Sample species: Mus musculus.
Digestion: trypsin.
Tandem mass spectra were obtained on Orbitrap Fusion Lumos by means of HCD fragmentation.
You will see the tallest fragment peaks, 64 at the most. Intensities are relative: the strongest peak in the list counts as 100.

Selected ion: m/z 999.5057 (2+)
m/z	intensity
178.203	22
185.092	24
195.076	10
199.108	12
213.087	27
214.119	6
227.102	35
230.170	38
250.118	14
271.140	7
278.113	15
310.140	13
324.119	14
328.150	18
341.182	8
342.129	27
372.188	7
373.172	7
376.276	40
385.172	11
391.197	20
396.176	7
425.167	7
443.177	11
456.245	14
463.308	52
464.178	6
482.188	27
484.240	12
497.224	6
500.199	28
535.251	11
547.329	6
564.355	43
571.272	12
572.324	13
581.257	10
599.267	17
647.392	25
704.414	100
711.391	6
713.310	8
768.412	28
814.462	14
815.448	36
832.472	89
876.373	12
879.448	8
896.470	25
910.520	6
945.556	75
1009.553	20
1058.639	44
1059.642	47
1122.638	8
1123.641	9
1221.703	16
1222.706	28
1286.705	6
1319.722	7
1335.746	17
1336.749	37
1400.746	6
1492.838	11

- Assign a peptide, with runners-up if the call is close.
  DPETGVNYLIQGM[+15.9949]TSK[+229.1629]
How sure: 0.99

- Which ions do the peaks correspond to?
  185.092 (a2); 195.076 (b2-H2O); 213.087 (b2); 230.170 (whole tag); 271.140 (internal GVN); 310.140 (internal PET-H2O); 324.119 (b3-H2O); 328.150 (internal PET); 342.129 (b3); 372.188 (internal TGVN); 376.276 (y1); 385.172 (internal PETG); 391.197 (internal NYL); 425.167 (b4-H2O); 443.177 (b4); 463.308 (y2); 482.188 (b5-H2O); 484.240 (internal PETGV); 500.199 (b5); 547.329 (y3-NH3); 564.355 (y3); 571.272 (a6); 581.257 (b6-H2O); 599.267 (b6); 647.392 (y4-CH4SO); 704.414 (y5-CH4SO); 711.391 (y4); 713.310 (b7); 768.412 (y5); 832.472 (y6-CH4SO); 876.373 (b8); 879.448 (y6-NH3); 896.470 (y6); 945.556 (y7-CH4SO); 1009.553 (y7); 1058.639 (y8-CH4SO); 1059.642 (y8-CH4SO M+1); 1122.638 (y8); 1123.641 (y8 M+1); 1221.703 (y9-CH4SO); 1335.746 (y10-CH4SO)

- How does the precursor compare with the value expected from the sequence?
  With a calculated m/z of 999.5062, the error comes to -0.5 ppm.

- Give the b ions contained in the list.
  b2, b3, b4, b5, b6, b7 and b8.

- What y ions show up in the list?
  y1, y2, y3, y4, y5, y6, y7 and y8.